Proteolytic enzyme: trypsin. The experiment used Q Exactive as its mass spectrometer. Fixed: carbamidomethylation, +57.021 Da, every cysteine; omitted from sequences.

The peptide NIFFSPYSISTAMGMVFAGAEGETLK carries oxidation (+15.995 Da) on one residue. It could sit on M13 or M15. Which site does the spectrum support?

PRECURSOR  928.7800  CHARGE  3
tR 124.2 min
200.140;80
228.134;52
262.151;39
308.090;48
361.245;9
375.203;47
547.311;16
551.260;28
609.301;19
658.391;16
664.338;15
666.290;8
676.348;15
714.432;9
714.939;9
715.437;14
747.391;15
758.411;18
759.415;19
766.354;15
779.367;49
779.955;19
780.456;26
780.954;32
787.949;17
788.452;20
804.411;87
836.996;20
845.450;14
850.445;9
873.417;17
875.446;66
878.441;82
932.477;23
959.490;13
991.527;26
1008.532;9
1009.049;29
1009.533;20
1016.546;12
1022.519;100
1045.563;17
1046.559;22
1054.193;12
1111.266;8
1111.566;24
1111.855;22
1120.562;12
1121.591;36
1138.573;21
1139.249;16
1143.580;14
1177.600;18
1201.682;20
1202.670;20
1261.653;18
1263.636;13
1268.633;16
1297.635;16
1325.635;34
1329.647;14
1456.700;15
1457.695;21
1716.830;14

y(12) at 1268.633 and y(13) at 1325.635 will fit M15 but will not fit M13. Site: M15. Peptide: NIFFSPYSISTAMGM[+15.9949]VFAGAEGETLK.

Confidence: probable
Peak annotations: {"1022.52": "y(10)", "804.41": "y(8)", "200.14": "a(2)", "875.45": "y(9)", "228.13": "b(2)", "375.20": "b(3)", "1121.59": "y(11)", "1325.64": "y(13)", "1138.57": "b(10)-H2O", "1457.70": "y(14) isotope", "609.30": "b(5)", "547.31": "y(5)", "1268.63": "y(12)", "676.35": "y(6)", "1456.70": "y(14)", "747.39": "y(7)", "361.25": "y(3)"}